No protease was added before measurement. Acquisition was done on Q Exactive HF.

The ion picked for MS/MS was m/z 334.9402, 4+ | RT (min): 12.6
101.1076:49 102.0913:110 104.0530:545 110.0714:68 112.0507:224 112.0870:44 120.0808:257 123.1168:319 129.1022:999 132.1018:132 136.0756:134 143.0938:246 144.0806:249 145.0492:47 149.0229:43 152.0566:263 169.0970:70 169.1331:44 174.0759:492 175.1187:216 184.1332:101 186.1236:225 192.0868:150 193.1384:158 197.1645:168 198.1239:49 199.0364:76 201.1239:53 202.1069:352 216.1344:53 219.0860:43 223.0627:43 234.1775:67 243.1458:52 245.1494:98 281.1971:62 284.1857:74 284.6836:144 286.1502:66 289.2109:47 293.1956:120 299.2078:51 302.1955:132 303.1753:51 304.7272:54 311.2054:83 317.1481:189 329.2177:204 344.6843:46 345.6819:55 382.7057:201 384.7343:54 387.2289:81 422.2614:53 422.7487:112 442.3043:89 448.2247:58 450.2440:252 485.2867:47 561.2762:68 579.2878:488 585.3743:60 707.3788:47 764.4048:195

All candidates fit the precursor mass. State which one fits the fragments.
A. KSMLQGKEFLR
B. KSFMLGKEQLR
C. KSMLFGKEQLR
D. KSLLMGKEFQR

Answer: D
b and y ions matched in the spectrum: 2 for A, 3 for B, 2 for C and 11 for D.

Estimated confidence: 0.99
Marked peaks:
ion	m/z
y1	175.1187
y2	303.1753
y3	450.2440
y4	579.2878
y5	707.3788
y6	764.4048
y6++	382.7057
y7++	448.2247
b2	216.1344
b3	329.2177
b4	442.3043
y2-NH3	286.1502
y4-H2O	561.2762
y5-NH3++	345.6819
b2-H2O	198.1239
b3-H2O	311.2054
a1	101.1076
imm(M)	104.0530
imm(R-NH3)	112.0870
imm(F)	120.0808